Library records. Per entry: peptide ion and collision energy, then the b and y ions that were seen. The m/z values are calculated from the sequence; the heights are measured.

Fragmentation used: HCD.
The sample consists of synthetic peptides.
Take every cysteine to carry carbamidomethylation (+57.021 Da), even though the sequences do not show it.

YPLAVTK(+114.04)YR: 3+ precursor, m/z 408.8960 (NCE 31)
175.119 300 = y1
261.123 220 = b2
338.182 1000 = y2
341.188 60 = y4^2
374.207 130 = b3
445.245 340 = b4
544.313 100 = b5
580.320 420 = y3
681.368 640 = y4
780.436 300 = y5
851.473 610 = y6
964.557 170 = y7

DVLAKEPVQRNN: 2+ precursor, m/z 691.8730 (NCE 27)
133.061 50 = y1
215.103 290 = b2
247.104 10 = y2
328.187 540 = b3
364.196 20 = y6^2
399.224 330 = b4
403.205 80 = y3
492.765 210 = y8^2
527.319 70 = b5
528.283 290 = y9^2
531.263 70 = y4
568.825 50 = b10^2
584.825 380 = y10^2
625.846 130 = b11^2
630.332 30 = y5
634.359 180 = y11^2
656.361 470 = b6
727.385 1000 = y6
852.483 20 = b8
856.427 510 = y7
980.541 20 = b9
984.522 220 = y8
1055.559 140 = y9
1168.643 30 = y10

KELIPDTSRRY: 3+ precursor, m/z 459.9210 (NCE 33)
182.081 30 = y1
258.145 40 = b2
341.685 670 = y5^2
371.229 30 = b3
399.199 20 = y6^2
447.725 660 = y7^2
484.313 40 = b4
504.267 240 = y8^2
560.809 710 = y9^2
625.330 1000 = y10^2
682.363 40 = y5
696.393 20 = b6
797.390 10 = y6
894.443 120 = y7

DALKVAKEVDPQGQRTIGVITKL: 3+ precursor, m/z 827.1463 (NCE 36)
132.102 60 = y1
187.071 470 = b2
260.197 1000 = y2
300.155 500 = b3
361.245 470 = y3
428.250 450 = b4
474.329 100 = y4
527.319 960 = b5
535.298 100 = b10^2
598.356 410 = b6
705.925 530 = y13^2
740.394 100 = b14^2
818.444 60 = b15^2
855.493 280 = b8
941.541 140 = y17^2
954.021 240 = b18^2
977.060 180 = y18^2
1003.555 420 = b19^2
1060.097 240 = b20^2
1069.589 500 = b10
1185.731 70 = y11
1410.843 170 = y13

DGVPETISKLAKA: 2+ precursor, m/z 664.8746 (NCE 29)
173.056 30 = b2
218.150 40 = y2
272.124 70 = b3
289.187 10 = y3
529.316 1000 = y10^2
530.366 10 = y5
578.850 10 = y11^2
607.361 20 = y12^2
617.398 40 = y6
730.482 30 = y7
831.530 80 = y8
960.572 40 = y9
1057.625 270 = y10
1111.599 20 = b11

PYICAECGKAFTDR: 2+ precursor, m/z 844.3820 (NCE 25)
175.119 430 = y1
261.123 890 = b2
290.146 50 = y2
374.207 360 = b3
391.194 150 = y3
534.238 200 = b4
538.262 220 = y4
605.275 160 = b5
609.299 300 = y5
657.782 400 = y11^2
714.324 1000 = y12^2
734.318 160 = b6
737.394 70 = y6
794.416 250 = y7
795.856 310 = y13^2
894.348 70 = b7
951.370 30 = b8
954.446 380 = y8
1079.465 150 = b9
1083.489 340 = y9
1150.502 80 = b10
1154.526 380 = y10
1297.570 90 = b11
1314.557 610 = y11
1427.641 230 = y12
1513.645 190 = b13
1590.704 50 = y13

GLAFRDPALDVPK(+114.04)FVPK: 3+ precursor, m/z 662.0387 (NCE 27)
147.113 20 = y1
171.113 90 = b2
242.150 40 = b3
244.166 200 = y2
343.234 20 = y3
379.203 10 = b7^2
414.722 50 = b8^2
415.250 500 = y6^2
464.784 110 = y7^2
471.264 40 = b9^2
490.302 30 = y4
528.777 260 = b10^2
545.319 20 = b5
578.311 30 = b11^2
578.840 30 = y9^2
660.346 110 = b6
662.885 30 = y11^2
732.440 40 = y5
757.399 10 = b7
798.449 20 = y13^2
821.441 10 = b14^2
828.436 300 = b8
829.493 1000 = y6
870.975 30 = b15^2
871.983 70 = y14^2
907.502 190 = y15^2
928.561 90 = y7
941.520 90 = b9
1043.588 180 = y8
1056.547 610 = b10
1155.616 260 = b11

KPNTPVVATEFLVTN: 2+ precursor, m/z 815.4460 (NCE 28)
133.061 220 = y1
226.155 20 = b2
234.108 1000 = y2
333.177 200 = y3
404.240 10 = b8^2
441.246 110 = b4
446.261 70 = y4
454.764 50 = b9^2
519.285 430 = b10^2
592.819 820 = b11^2
593.329 260 = y5
637.367 100 = b6
649.361 550 = b12^2
698.895 130 = b13^2
736.435 170 = b7
749.419 310 = b14^2
807.472 120 = b8
908.520 70 = b9
993.525 10 = y9
1037.563 390 = b10
1092.594 40 = y10
1184.631 380 = b11
1297.715 480 = b12
1396.783 500 = b13

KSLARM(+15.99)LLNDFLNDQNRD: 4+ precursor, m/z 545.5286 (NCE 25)
134.045 69 = y1
381.162 103 = y6^2
404.189 103 = y3
437.704 34 = y7^2
532.247 103 = y4
549.956 34 = b14^3
579.819 724 = b10^2
647.274 172 = y5
653.353 1000 = b11^2
709.895 241 = b12^2
761.317 345 = y6
766.916 69 = b13^2

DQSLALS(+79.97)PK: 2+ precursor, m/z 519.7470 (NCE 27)
147.113 880 = y1
244.093 670 = b2
244.166 140 = y2
331.125 200 = b3
398.204 20 = y7^2
411.164 170 = y3
515.246 40 = b5
524.248 140 = y4
595.285 490 = y5
708.369 320 = y6
795.401 1000 = y7

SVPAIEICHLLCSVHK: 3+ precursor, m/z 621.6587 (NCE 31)
147.113 106 = y1
187.108 197 = b2
284.172 182 = y2
383.240 45 = y3
470.272 76 = y4
497.269 61 = y8^2
577.284 106 = y9^2
630.303 182 = y5
633.826 167 = y10^2
698.347 348 = y11^2
743.387 273 = y6
754.889 803 = y12^2
790.408 636 = y13^2
838.934 1000 = y14^2
856.471 151 = y7
993.530 151 = y8
1153.561 106 = y9
1266.645 45 = y10
1393.697 30 = b12
1395.687 30 = y11

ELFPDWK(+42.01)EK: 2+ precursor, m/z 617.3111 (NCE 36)
147.113 50 = y1
243.134 540 = b2
276.155 60 = y2
422.714 590 = y6^2
446.261 320 = y3
496.248 50 = y7^2
632.340 560 = y4
747.367 410 = y5
844.420 1000 = y6
991.488 190 = y7